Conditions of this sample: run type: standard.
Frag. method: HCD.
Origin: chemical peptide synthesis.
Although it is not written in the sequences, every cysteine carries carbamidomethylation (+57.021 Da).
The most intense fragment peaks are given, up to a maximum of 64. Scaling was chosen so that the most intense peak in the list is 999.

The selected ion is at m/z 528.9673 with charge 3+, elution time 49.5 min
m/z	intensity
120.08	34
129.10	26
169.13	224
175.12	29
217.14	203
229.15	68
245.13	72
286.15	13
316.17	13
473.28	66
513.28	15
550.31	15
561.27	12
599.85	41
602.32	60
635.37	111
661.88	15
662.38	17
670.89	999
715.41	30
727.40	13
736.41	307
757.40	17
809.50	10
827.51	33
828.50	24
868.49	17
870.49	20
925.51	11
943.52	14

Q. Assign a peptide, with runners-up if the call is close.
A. {"LMAAVRDILEGIQR": "99%"}

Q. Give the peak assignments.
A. 175.12 -> y1, 217.14 -> a2, 245.13 -> b2, 286.15 -> y2-NH3, 316.17 -> b3, 473.28 -> y4, 550.31 -> y9(2+), 599.85 -> y10(2+), 602.32 -> y5, 635.37 -> y11(2+), 661.88 -> y12-H2O(2+), 662.38 -> y12-H2O(2+) M+1, 670.89 -> y12(2+), 715.41 -> y6, 727.40 -> y13-H2O(2+), 736.41 -> y13(2+), 757.40 -> b7, 828.50 -> y7, 870.49 -> b8, 925.51 -> y8-H2O, 943.52 -> y8

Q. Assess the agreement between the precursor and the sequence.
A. m/z calculated: 528.9679. Resulting error: -1.1 ppm.

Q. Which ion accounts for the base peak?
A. At m/z 670.89 the ion is y12(2+), which denotes the last 12 residues (AAVRDILEGIQR), charge 2+.

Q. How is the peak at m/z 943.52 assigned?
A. That's y8 at m/z 943.52, in other words the last 8 residues (DILEGIQR), charge 1+.

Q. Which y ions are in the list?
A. y1, y4, y5, y6, y7, y8, y9, y10, y11, y12 and y13.